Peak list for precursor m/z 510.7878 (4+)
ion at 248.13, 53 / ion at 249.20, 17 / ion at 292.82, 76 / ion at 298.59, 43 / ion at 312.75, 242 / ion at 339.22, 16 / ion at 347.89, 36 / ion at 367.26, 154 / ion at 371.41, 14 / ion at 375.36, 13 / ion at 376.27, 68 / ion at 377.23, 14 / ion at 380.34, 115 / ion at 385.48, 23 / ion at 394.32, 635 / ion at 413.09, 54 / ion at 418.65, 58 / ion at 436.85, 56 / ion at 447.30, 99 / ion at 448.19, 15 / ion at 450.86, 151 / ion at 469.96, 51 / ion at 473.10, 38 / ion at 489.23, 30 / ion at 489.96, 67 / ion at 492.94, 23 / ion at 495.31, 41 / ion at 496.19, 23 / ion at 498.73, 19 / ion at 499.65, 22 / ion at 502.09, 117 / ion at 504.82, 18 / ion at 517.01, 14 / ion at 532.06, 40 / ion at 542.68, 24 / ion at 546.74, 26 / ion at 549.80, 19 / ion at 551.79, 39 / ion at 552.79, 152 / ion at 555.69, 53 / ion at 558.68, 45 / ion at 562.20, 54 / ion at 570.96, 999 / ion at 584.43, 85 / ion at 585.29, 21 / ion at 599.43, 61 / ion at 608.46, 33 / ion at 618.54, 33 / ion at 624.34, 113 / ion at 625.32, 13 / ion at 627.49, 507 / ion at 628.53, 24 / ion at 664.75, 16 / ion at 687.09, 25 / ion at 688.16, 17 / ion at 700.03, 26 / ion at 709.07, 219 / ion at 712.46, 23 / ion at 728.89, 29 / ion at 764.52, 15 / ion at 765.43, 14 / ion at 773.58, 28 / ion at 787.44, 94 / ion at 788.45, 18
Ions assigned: 312.75 b3(2+), 367.26 b1, 376.27 y1, 377.23 y1 isotope, 394.32 b4(2+), 447.30 y2, 448.19 y2 isotope, 450.86 b5(2+), 469.96 y6(2+), 495.31 b2, 551.79 b7(2+), 570.96 y8(2+), 584.43 y3, 585.29 y3 isotope, 608.46 b8(2+), 624.34 b3, 625.32 b3 isotope, 627.49 y9(2+), 709.07 y10(2+), 712.46 y4, 728.89 b10(2+), 773.58 y11(2+), 787.44 b4, 788.45 b4 isotope
Matches:
- [TMT6plex]-HQEYLN[Deamidated]SILQHAK[TMT6plex]: high
Calculated monoisotopic mass: 2039.1206 Da | Precursor error: +0.7 ppm | Bonds covered: 11 of 12 | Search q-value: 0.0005

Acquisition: The origin of the sample is Homo sapiens. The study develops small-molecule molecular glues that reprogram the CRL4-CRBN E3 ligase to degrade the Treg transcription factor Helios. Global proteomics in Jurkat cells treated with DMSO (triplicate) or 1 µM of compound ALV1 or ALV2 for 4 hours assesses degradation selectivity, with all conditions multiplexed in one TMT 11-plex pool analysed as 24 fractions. The sample: run type: fraction series; strain: Jurkat; material: cells; health: T-cell acute lymphoblastic leukemia cell line; time: 4 hours; tmt channels: vehicle (DMSO) x3, ALV1 1 µM, ALV2 1 µM; fraction: 8. Cleavage enzyme: trypsin. Which instrument and fragmentation? Orbitrap Fusion Lumos and CID. The fragment scans are low resolution (about ±0.5 m/z).